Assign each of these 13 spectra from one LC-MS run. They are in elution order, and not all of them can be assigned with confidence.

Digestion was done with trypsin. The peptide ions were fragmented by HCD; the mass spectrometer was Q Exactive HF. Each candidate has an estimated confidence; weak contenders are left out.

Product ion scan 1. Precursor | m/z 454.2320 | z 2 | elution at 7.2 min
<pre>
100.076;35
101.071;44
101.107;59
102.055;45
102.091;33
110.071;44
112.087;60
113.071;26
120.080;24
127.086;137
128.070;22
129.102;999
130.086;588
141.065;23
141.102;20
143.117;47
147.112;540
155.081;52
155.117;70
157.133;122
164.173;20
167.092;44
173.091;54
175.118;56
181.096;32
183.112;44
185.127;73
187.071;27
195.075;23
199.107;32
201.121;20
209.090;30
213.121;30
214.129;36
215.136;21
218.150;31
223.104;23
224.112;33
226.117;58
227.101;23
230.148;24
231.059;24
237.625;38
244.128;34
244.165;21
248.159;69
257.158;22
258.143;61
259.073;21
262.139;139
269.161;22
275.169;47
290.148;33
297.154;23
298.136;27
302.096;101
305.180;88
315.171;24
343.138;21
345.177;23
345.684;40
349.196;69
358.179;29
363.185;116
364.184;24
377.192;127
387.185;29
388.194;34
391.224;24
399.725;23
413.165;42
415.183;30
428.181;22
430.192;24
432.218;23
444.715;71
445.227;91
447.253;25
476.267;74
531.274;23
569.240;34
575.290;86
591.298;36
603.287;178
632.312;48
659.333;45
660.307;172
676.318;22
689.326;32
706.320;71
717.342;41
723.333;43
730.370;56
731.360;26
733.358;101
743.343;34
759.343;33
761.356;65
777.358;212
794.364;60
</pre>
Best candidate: KADDLTDK via the M+2 peak
Match confidence: probable, 90%
Formula: C37H64N10O16
Theoretical neutral mass: 904.4502 Da
Bond coverage: 7 of 7
Residues whose order the peaks leave open: none
Explained peaks: 101.107 is a1 | 129.102 is y1-H2O | 130.086 is y1-NH3 | 147.112 is y1 | 183.112 is b2-NH3 | 244.128 is y2-H2O | 262.139 is y2 | 297.154 is b3-H2O | 298.136 is b3-NH3 | 302.096 is int. ADD | 315.171 is b3 | 345.177 is y3-H2O | 363.185 is y3 | 413.165 is b4-NH3 | 415.183 is int. ADDL | 430.192 is b4 | 444.715 is precursor-NH3^2 | 476.267 is y4 | 591.298 is y5 | 706.320 is y6 | 759.343 is b7 | 777.358 is y7

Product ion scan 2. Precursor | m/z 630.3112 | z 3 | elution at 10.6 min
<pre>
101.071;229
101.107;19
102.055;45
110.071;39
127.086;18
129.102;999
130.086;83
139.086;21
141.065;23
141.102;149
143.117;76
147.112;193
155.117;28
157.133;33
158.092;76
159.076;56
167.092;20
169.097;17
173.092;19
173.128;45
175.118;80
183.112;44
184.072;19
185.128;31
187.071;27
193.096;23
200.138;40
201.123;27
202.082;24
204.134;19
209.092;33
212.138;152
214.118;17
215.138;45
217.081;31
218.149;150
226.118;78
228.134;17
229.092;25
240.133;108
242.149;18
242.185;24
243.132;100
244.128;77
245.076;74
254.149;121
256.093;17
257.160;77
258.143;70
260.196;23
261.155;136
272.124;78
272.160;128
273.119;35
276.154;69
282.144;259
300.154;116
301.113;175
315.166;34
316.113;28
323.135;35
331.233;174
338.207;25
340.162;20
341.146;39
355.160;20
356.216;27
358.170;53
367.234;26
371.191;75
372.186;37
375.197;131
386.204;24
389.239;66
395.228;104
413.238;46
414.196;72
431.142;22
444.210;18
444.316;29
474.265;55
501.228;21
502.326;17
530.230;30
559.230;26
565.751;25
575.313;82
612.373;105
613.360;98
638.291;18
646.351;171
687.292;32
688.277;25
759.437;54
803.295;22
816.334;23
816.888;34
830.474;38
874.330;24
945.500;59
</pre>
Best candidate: [+57.0215]-AKDEADEKDAIATVNNK
Match confidence: favoured, 70%
Could also be: something else (outside chance, 30%)
Explained peaks: 101.071 is a1 | 101.107 is imm. K | 102.055 is imm. E | 129.102 is y1-H2O | 130.086 is y1-NH3 | 147.112 is y1 | 240.133 is b2-NH3 | 244.128 is y2-NH3 | 254.149 is int. ATV-H2O | 257.160 is b2 | 261.155 is y2 | 272.160 is int. ATV | 300.154 is int. DAI | 315.166 is y6-NH3^2 | 316.113 is int. DEA | 355.160 is b3-NH3 | 358.170 is y3-NH3 | 371.191 is int. DAIA | 372.186 is b3 | 375.197 is y3 | 386.204 is int. ATVN | 431.142 is int. DEAD | 444.210 is int. KDEA | 474.265 is y4 | 501.228 is b4 | 530.230 is b9^2 | 565.751 is b10^2 | 575.313 is y5 | 646.351 is y6 | 687.292 is b6 | 759.437 is y7 | 816.334 is b7 | 816.888 is y15^2 | 830.474 is y8 | 945.500 is y9

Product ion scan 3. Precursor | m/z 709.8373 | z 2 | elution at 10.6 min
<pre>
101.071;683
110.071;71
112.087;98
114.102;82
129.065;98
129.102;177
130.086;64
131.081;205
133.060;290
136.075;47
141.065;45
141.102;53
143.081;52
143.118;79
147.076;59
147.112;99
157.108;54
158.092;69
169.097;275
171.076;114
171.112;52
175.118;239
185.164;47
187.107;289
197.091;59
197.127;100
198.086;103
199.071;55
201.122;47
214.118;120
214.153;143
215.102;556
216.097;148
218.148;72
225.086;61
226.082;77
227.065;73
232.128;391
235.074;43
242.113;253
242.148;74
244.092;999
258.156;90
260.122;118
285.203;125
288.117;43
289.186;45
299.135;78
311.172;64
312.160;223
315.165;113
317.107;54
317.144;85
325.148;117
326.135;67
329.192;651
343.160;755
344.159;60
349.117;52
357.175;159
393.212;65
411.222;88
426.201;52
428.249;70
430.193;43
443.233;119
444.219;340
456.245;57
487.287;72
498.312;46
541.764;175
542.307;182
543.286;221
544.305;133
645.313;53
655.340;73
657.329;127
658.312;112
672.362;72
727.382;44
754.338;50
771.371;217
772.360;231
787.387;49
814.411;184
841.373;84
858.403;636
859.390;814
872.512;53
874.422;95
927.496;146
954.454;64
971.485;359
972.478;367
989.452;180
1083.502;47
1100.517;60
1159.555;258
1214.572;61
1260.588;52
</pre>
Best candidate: [+57.0215]-TTGLDSDQGPTAAK
Match confidence: favoured, 65%
Could also be: something else (outside chance, 35%)
Explained peaks: 101.071 is imm. Q | 129.102 is y1-H2O | 130.086 is y1-NH3 | 131.081 is a1 | 147.112 is y1 | 201.122 is y2-NH3 | 218.148 is y2 | 232.128 is a2 | 242.113 is b2-H2O | 260.122 is b2 | 289.186 is y3 | 299.135 is b3-H2O | 317.144 is b3 | 487.287 is y5 | 544.305 is y6 | 655.340 is y7-NH3 | 672.362 is y7 | 787.387 is y8 | 874.422 is y9 | 989.452 is y10 | 1159.555 is y12 | 1260.588 is y13

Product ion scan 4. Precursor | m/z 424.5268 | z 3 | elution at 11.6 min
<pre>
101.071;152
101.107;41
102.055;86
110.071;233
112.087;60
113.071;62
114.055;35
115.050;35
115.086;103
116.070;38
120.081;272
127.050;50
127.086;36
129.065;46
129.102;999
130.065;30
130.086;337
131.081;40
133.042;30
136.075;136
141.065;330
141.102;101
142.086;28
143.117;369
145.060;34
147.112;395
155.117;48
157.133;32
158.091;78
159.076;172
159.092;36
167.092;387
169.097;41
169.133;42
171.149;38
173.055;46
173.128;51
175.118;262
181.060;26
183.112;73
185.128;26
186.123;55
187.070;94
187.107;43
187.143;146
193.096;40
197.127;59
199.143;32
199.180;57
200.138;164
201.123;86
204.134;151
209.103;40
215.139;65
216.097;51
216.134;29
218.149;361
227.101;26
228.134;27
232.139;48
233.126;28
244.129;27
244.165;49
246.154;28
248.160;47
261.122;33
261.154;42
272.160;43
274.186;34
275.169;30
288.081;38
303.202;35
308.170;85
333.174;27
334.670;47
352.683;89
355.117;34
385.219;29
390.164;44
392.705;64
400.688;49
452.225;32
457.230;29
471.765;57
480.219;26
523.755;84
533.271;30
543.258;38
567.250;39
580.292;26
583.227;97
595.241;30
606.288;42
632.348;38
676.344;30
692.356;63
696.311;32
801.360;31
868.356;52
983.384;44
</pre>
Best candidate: ADGDLH[+57.0215]C[+57.0215]LDAK
Match confidence: probable, 90%
Formula: C51H82N16O20S
Theoretical neutral mass: 1270.5612 Da
Bond coverage: 7 of 10
Residues whose order the peaks leave open: A1-D2, G3-D4, C7-L8
Explained peaks: 101.107 is imm. K | 110.071 is imm. H | 129.102 is y1-H2O | 130.086 is y1-NH3 | 133.042 is imm. C(cam) | 147.112 is y1 | 159.076 is a2 | 167.092 is y3^2 | 187.070 is b2 | 200.138 is y2-H2O | 201.123 is y2-NH3 | 216.097 is a3 | 218.149 is y2 | 288.081 is int. DGD | 333.174 is y3 | 400.688 is y6^2 | 457.230 is y7^2 | 480.219 is int. GDLH[+57.0215] | 543.258 is y9^2 | 583.227 is int. DLH[+57.0215]C[+57.0215] | 606.288 is y5

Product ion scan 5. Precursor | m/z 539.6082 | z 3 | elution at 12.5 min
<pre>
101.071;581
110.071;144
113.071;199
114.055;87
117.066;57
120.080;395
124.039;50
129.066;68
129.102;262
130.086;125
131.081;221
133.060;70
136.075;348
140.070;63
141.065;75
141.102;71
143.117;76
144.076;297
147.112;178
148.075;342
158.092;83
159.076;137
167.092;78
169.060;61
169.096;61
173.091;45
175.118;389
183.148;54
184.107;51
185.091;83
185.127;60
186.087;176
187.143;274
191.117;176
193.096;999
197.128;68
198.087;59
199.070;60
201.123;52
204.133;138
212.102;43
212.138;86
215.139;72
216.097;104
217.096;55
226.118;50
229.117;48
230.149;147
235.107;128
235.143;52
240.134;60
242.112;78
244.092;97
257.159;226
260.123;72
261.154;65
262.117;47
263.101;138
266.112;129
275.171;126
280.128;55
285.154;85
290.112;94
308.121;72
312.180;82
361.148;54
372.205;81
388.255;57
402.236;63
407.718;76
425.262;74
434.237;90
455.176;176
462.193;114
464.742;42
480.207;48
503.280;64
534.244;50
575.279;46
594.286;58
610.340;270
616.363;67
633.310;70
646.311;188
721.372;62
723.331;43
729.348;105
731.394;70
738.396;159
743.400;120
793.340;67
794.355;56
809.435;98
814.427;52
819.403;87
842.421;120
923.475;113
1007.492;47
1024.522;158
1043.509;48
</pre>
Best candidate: [+57.0215]-YSATITNAQGQIHR
Match confidence: favoured, 70%
Could also be: something else (outside chance, 30%)
Explained peaks: 101.071 is imm. Q | 110.071 is imm. H | 136.075 is imm. Y | 158.092 is y1-NH3 | 175.118 is y1 | 193.096 is a1 | 242.112 is int. SAT-H2O | 260.123 is int. SAT | 280.128 is a2 | 290.112 is b2-H2O | 308.121 is b2 | 312.180 is y2 | 361.148 is b3-H2O | 425.262 is y3 | 462.193 is b4-H2O | 480.207 is b4 | 575.279 is b5-H2O | 610.340 is y5 | 721.372 is y6-NH3 | 738.396 is y6 | 809.435 is y7 | 923.475 is y8 | 1024.522 is y9

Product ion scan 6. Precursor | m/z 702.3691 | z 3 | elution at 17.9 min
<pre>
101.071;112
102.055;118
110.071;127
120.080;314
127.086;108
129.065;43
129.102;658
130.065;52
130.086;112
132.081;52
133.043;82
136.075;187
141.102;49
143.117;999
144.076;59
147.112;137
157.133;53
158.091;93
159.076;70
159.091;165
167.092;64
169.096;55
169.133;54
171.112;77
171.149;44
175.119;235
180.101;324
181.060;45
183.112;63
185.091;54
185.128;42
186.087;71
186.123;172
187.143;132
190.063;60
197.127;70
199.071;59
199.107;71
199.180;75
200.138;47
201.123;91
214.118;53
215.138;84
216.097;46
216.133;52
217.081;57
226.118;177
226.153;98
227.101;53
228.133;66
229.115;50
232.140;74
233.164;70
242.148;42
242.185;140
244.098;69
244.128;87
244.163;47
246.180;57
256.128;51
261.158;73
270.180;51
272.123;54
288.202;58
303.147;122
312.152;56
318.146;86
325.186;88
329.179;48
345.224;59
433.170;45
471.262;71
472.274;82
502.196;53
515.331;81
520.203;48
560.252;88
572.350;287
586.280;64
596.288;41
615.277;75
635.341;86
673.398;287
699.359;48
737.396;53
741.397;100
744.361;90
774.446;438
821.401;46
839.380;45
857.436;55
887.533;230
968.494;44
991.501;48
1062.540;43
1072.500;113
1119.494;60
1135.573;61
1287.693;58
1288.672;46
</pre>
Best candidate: [+57.0215]-LM[+15.9949]DSIGKGDEVLTTGGLIGR
Match confidence: probable, 90%
Formula: C88H153N25O32S
Theoretical neutral mass: 2104.0834 Da
Bond coverage: 14 of 19
Residues whose order the peaks leave open: I5-K7, G8-E10, G16-L17
Explained peaks: 102.055 is imm. E | 143.117 is a1 | 158.091 is y1-NH3 | 171.112 is b1 | 175.119 is y1 | 216.097 is int. TGG | 228.133 is int. GGL | 232.140 is y2 | 318.146 is b2 | 329.179 is int. TGGL | 345.224 is y3 | 433.170 is b3 | 502.196 is b4-H2O | 515.331 is y5 | 520.203 is b4 | 560.252 is b10^2 | 572.350 is y6 | 615.277 is b5-H2O | 635.341 is y13-H2O^2 | 673.398 is y7 | 774.446 is y8 | 887.533 is y9 | 1119.494 is b10 | 1287.693 is y13

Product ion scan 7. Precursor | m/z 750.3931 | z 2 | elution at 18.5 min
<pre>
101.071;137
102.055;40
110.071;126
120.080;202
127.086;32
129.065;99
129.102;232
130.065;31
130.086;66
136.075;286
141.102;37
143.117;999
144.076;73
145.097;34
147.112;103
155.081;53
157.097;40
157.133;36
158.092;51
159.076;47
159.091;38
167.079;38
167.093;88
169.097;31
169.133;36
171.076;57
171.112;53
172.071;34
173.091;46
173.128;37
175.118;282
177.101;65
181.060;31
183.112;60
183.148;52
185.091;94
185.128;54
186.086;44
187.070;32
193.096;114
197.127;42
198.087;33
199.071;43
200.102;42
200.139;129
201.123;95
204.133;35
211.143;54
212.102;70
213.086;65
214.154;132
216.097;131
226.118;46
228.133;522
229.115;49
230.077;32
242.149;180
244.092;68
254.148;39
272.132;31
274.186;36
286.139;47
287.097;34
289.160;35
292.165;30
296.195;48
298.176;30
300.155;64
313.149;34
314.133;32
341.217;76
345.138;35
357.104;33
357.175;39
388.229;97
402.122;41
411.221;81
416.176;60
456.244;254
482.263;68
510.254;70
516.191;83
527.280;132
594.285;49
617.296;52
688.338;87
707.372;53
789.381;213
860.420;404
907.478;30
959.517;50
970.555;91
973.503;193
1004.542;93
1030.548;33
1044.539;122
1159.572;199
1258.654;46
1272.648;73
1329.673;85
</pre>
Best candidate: [+57.0215]-LGLDALATANDVNR
Match confidence: probable, 85%
Could also be: something else (outside chance, 15%)
Formula: C62H106N20O23
Theoretical neutral mass: 1498.7740 Da
Bond coverage: 12 of 13
Residues whose order the peaks leave open: N10-D11
Explained peaks: 143.117 is a1 | 145.097 is int. AT-CO | 155.081 is int. AT-H2O | 157.133 is int. AL-CO | 158.092 is y1-NH3 | 159.076 is int. DA-CO | 171.112 is b1 | 173.091 is int. AT | 175.118 is y1 | 185.128 is int. AL | 186.086 is int. AN | 187.070 is int. DA | 200.139 is a2 | 201.123 is int. LD-CO | 228.133 is b2 | 229.115 is int. LD | 230.077 is int. ND | 272.132 is y2-NH3 | 286.139 is int. GLD | 289.160 is y2 | 300.155 is int. LDA | 341.217 is b3 | 357.175 is int. GLDA | 388.229 is y3 | 456.244 is b4 | 527.280 is b5 | 617.296 is y5 | 688.338 is y6 | 789.381 is y7 | 860.420 is y8 | 973.503 is y9 | 1044.539 is y10 | 1159.572 is y11 | 1272.648 is y12 | 1329.673 is y13

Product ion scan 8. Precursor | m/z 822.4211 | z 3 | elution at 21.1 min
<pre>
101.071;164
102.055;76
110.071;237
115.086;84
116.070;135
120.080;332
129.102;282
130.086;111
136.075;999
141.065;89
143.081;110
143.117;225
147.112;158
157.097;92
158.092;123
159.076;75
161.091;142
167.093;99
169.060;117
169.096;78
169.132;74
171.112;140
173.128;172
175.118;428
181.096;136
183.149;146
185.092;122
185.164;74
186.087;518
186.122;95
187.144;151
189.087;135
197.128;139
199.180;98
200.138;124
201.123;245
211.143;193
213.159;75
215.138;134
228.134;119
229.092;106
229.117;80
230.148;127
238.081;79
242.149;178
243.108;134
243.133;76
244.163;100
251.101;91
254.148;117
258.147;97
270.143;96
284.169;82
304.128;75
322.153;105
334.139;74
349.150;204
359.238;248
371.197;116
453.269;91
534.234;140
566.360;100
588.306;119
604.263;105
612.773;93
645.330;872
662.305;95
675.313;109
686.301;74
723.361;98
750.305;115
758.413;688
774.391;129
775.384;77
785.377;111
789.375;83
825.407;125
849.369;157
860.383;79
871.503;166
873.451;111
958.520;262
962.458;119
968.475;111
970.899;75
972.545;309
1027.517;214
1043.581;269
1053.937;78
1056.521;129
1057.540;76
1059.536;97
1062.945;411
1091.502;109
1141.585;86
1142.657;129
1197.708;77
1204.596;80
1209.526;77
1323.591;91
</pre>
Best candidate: ANYSNPPSH[+57.0215]GAAVVATILGNDALR
Match confidence: favoured, 65%
Could also be: something else (outside chance, 35%)
Explained peaks: 110.071 is imm. H | 136.075 is imm. Y | 158.092 is a2 | 169.060 is b2-NH3 | 175.118 is y1 | 186.087 is b2 | 242.149 is int. AAV | 349.150 is b3 | 359.238 is y3 | 371.197 is y7-NH3^2 | 588.306 is y5 | 604.263 is b12-NH3^2 | 612.773 is b12^2 | 645.330 is y6 | 662.305 is b13^2 | 758.413 is y7 | 789.375 is b16-NH3^2 | 871.503 is y8 | 958.520 is y19^2 | 972.545 is y9 | 1043.581 is y10 | 1142.657 is y11

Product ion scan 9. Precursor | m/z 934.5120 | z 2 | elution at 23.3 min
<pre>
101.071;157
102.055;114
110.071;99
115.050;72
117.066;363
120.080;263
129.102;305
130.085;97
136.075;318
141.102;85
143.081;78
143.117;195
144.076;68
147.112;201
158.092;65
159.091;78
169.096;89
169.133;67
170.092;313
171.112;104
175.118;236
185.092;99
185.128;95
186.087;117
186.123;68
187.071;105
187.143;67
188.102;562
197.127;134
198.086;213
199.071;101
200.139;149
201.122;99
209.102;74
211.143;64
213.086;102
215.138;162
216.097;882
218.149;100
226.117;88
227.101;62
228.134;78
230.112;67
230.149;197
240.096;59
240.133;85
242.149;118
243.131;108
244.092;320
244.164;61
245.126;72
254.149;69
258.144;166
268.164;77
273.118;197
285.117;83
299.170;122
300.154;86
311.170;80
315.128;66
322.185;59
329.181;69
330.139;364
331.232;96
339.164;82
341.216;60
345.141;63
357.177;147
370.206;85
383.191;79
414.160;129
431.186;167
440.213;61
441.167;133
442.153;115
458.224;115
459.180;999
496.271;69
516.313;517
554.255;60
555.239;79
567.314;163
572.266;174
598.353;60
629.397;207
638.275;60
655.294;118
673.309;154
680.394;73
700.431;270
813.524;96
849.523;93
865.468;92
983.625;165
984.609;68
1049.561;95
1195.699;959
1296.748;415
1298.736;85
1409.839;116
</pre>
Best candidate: [+57.0215]-SAGGEITPDGLLAIGQIAK
Match confidence: favoured, 65%
Could also be: something else (outside chance, 35%)
Explained peaks: 101.071 is imm. Q | 102.055 is imm. E | 115.050 is int. GG | 117.066 is a1 | 129.102 is y1-H2O | 130.085 is y1-NH3 | 143.117 is int. GL-CO | 147.112 is y1 | 158.092 is int. GQ-CO | 171.112 is int. GL | 185.092 is int. PD-CO | 185.128 is int. LA | 186.087 is int. GQ | 187.071 is int. GE | 187.143 is int. IT-CO | 188.102 is a2 | 197.127 is int. IT-H2O | 198.086 is b2-H2O | 200.139 is y2-H2O | 201.122 is y2-NH3 | 213.086 is int. PD | 215.138 is int. IT | 216.097 is b2 | 218.149 is y2 | 242.149 is int. QI | 243.131 is int. EI | 244.092 is int. GGE | 245.126 is a3 | 273.118 is b3 | 299.170 is int. IGQ | 300.154 is int. GEI | 315.128 is int. AGGE | 330.139 is b4 | 331.232 is y3 | 357.177 is int. GGEI | 370.206 is int. AIGQ | 383.191 is int. PDGL | 431.186 is a5 | 441.167 is b5-H2O | 459.180 is b5 | 496.271 is int. PDGLL | 516.313 is y5 | 554.255 is b6-H2O | 567.314 is int. PDGLLA | 572.266 is b6 | 598.353 is y12^2 | 629.397 is y6 | 673.309 is b7 | 700.431 is y7 | 813.524 is y8 | 983.625 is y10 | 1195.699 is y12 | 1296.748 is y13 | 1409.839 is y14

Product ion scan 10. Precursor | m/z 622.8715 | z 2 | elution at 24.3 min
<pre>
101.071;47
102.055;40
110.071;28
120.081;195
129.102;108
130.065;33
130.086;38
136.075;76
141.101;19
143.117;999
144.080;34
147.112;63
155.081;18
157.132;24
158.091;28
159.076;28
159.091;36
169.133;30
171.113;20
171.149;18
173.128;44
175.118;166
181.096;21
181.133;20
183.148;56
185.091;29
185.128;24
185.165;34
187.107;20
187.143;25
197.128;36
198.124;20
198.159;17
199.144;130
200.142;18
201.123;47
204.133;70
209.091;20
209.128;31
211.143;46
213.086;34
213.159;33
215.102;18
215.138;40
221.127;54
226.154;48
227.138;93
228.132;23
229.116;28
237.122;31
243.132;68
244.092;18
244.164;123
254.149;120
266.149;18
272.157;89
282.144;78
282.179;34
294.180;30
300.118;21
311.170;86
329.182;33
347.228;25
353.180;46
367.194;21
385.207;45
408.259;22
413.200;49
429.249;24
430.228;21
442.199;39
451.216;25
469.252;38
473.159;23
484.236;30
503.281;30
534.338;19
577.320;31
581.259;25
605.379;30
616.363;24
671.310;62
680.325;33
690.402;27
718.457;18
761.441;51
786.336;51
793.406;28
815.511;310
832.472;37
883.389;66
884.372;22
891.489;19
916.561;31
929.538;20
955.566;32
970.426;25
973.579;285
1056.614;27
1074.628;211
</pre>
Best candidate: [+57.0215]-ITGTPLAFLVR
Match confidence: favoured, 80%
Could also be: something else (outside chance, 20%)
Explained peaks: 120.081 is imm. F | 143.117 is a1 | 157.132 is int. LA-CO | 158.091 is y1-NH3 | 159.076 is int. TG | 171.113 is b1 | 175.118 is y1 | 183.148 is int. PL-CO | 185.128 is int. LA | 185.165 is int. LV-CO | 211.143 is int. PL | 213.159 is int. LV | 244.164 is a2 | 254.149 is b2-H2O | 272.157 is b2 | 282.179 is int. PLA | 311.170 is b3-H2O | 329.182 is b3 | 408.259 is y7^2 | 429.249 is int. PLAF | 430.228 is b4 | 534.338 is y4 | 605.379 is y5 | 718.457 is y6 | 815.511 is y7 | 916.561 is y8 | 955.566 is y9-H2O | 973.579 is y9 | 1056.614 is y10-H2O | 1074.628 is y10

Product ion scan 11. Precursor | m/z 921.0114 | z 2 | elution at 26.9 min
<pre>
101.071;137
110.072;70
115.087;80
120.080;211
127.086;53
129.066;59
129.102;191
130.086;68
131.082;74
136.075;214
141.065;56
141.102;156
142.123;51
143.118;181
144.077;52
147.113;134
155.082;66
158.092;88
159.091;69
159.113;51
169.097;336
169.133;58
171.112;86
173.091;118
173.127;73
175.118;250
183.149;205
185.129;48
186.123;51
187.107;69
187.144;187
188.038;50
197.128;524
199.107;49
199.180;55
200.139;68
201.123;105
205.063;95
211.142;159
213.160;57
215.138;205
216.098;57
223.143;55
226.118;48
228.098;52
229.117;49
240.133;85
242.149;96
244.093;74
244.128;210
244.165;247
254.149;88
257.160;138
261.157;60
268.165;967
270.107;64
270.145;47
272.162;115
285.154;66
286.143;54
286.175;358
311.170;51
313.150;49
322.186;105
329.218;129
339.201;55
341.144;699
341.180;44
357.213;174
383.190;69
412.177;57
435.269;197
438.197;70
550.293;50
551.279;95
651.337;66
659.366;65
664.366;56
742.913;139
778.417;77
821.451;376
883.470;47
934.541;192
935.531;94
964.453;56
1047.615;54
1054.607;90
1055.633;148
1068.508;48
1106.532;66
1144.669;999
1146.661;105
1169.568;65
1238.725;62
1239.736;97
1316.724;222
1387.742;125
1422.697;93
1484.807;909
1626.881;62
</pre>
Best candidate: ITAAPAD[+57.0215]PILGLTDIFR
Match confidence: probable, 90%
Formula: C84H137N21O25
Theoretical neutral mass: 1840.0094 Da
Bond coverage: 14 of 16
Residues whose order the peaks leave open: I1-T2, G11-L12
Explained peaks: 120.080 is imm. F | 141.102 is int. AP-CO | 143.118 is int. LG-CO | 155.082 is int. TA-H2O | 158.092 is y1-NH3 | 169.097 is int. AP | 171.112 is int. LG | 173.091 is int. TA | 175.118 is y1 | 183.149 is int. PI-CO | 187.144 is a2 | 197.128 is b2-H2O | 201.123 is int. DI-CO | 211.142 is int. PI | 215.138 is b2 | 216.098 is int. AD[+57.0215]-CO | 226.118 is int. TAA-H2O | 229.117 is int. DI | 240.133 is int. AAP | 244.093 is int. AD[+57.0215] | 244.128 is int. TAA | 254.149 is int. GLT-H2O | 261.157 is int. IF | 268.165 is b3-H2O | 270.107 is int. D[+57.0215]P | 272.162 is int. GLT | 286.175 is b3 | 311.170 is int. AAPA | 322.186 is y2 | 329.218 is a4 | 339.201 is b4-H2O | 341.144 is int. PAD[+57.0215] | 341.180 is int. TAAP | 357.213 is b4 | 383.190 is int. D[+57.0215]PI | 435.269 is y3 | 438.197 is int. PAD[+57.0215]P | 550.293 is y4 | 551.279 is int. PAD[+57.0215]PI | 651.337 is y5 | 664.366 is int. PAD[+57.0215]PIL | 742.913 is y13^2 | 778.417 is y14^2 | 821.451 is y7 | 934.541 is y8 | 1047.615 is y9 | 1144.669 is y10 | 1316.724 is y11 | 1387.742 is y12 | 1484.807 is y13 | 1626.881 is y15

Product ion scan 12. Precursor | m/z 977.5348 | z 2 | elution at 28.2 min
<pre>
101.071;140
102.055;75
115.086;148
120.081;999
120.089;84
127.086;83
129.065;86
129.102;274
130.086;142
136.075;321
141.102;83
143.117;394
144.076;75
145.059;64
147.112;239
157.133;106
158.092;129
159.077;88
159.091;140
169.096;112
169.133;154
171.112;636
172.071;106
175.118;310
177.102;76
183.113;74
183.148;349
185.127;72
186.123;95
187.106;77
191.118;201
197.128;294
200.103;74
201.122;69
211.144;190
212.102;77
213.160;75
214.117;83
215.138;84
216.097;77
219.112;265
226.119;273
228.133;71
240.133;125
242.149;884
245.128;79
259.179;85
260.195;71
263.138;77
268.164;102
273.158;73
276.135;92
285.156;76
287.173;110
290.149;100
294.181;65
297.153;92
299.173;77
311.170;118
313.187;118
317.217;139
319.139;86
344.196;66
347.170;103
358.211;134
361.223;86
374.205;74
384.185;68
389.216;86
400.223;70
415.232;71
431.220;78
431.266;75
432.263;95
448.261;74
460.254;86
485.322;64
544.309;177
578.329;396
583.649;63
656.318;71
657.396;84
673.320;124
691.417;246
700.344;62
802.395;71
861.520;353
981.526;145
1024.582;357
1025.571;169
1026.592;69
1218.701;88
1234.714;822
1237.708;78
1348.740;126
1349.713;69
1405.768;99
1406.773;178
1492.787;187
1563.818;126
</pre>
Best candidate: GLAFASGNPIYGLIFNGLK via the M+2 peak
Match confidence: secure, 99%
Formula: C93H142N22O24
Theoretical neutral mass: 1951.0567 Da
Bond coverage: 15 of 18
Residues whose order the peaks leave open: G1-L2, P9-I10, G12-L13
Explained peaks: 120.081 is imm. F | 129.102 is y1-H2O | 130.086 is y1-NH3 | 136.075 is imm. Y | 143.117 is a2 | 144.076 is int. GN-CO | 145.059 is int. SG | 147.112 is y1 | 157.133 is int. LA-CO | 159.077 is int. AS | 171.112 is b2 | 172.071 is int. GN | 183.148 is int. PI-CO | 185.127 is int. LA | 191.118 is int. AF-CO | 211.144 is int. PI | 212.102 is int. NP | 216.097 is int. ASG | 219.112 is int. AF | 242.149 is b3 | 260.195 is y2 | 285.156 is int. NGL | 290.149 is int. AFA | 317.217 is y3 | 319.139 is int. FNG | 361.223 is a4 | 374.205 is int. PIY | 389.216 is b4 | 431.266 is y4 | 460.254 is b5 | 544.309 is int. PIYGL | 578.329 is y5 | 657.396 is int. PIYGLI | 691.417 is y6 | 700.344 is b8-H2O | 861.520 is y8 | 1024.582 is y9 | 1234.714 is y11 | 1348.740 is y12 | 1405.768 is y13 | 1406.773 is y13 iso1 | 1492.787 is y14

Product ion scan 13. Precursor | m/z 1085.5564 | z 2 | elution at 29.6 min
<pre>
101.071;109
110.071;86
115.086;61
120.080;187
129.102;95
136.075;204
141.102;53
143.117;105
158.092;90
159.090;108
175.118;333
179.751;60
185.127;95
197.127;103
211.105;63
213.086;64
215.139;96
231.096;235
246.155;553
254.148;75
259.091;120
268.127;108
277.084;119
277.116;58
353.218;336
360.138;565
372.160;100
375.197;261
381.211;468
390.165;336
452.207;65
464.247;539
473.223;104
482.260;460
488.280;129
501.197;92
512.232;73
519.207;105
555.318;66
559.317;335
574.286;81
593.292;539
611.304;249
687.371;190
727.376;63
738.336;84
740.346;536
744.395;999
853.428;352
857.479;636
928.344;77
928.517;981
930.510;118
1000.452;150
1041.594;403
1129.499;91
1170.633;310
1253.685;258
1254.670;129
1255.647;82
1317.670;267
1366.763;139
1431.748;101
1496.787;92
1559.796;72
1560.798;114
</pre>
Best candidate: IN[-17.0265]GITEEIM[+15.9949]EIALGQALEAR
Match confidence: favoured, 70%
Could also be: something else (outside chance, 30%)
Explained peaks: 101.071 is imm. Q | 158.092 is y1-NH3 | 175.118 is y1 | 185.127 is int. IA | 197.127 is int. IT-H2O | 211.105 is b2 | 213.086 is int. TE-H2O | 215.139 is int. IT | 231.096 is int. TE | 246.155 is y2 | 259.091 is int. EE | 268.127 is b3 | 277.084 is int. M[+15.9949]E | 353.218 is a4 | 360.138 is int. TEE | 375.197 is y3 | 381.211 is b4 | 390.165 is int. EIM[+15.9949] | 464.247 is b5-H2O | 473.223 is int. ITEE | 482.260 is b5 | 488.280 is y4 | 519.207 is int. EEIM[+15.9949] | 559.317 is y5 | 593.292 is b6-H2O | 611.304 is b6 | 687.371 is y6 | 727.376 is y7-NH3 | 740.346 is b7 | 744.395 is y7 | 853.428 is b8 | 857.479 is y8 | 928.517 is y9 | 1000.452 is b9 | 1041.594 is y10 | 1129.499 is b10 | 1170.633 is y11 | 1253.685 is y12-CH4SO | 1317.670 is y12 | 1366.763 is y13-CH4SO | 1559.796 is y14 | 1560.798 is y14 iso1